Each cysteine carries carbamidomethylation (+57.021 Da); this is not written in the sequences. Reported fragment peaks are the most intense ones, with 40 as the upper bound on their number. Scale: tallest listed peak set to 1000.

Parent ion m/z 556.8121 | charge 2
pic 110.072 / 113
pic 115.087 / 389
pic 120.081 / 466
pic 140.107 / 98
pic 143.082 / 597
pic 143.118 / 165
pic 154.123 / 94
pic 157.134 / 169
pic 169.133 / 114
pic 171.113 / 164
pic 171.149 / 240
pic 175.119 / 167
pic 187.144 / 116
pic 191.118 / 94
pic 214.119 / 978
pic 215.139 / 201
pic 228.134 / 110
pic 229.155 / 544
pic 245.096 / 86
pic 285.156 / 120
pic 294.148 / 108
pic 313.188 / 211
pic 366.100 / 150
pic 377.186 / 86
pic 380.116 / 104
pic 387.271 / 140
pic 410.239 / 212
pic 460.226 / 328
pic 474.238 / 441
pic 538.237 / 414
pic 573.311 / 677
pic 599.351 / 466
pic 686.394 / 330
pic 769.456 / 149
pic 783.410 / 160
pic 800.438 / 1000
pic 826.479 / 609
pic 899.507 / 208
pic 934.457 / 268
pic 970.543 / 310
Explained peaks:
175.119: y(1)
460.226: y(4)
573.311: y(5)
686.394: y(6)
800.438: y(7)
899.507: y(8)
970.543: y(9)
143.082: b(1)
214.119: b(2)
313.188: b(3)
783.410: y(7)-17
115.087: a(1)
143.118: internal AV-28
171.113: internal AV
228.134: internal NI
285.156: internal AVN
Suggested sequence: [Carbamyl]-VAVNILNNGR
Assignment confidence: high
Chemical formula: C46H81N17O15
Calculated monoisotopic mass: 1111.6098 Da
Precursor mass error: -0.1 ppm
Intensity explained: 52%
Bonds covered: 7 of 9
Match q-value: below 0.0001
Species: Mus musculus
Neutral mass: 1111.610 Da

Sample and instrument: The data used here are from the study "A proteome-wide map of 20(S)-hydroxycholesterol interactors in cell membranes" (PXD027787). Material from Mus musculus was analysed. Peptides were generated by digestion with trypsin. Fragmentation | HCD.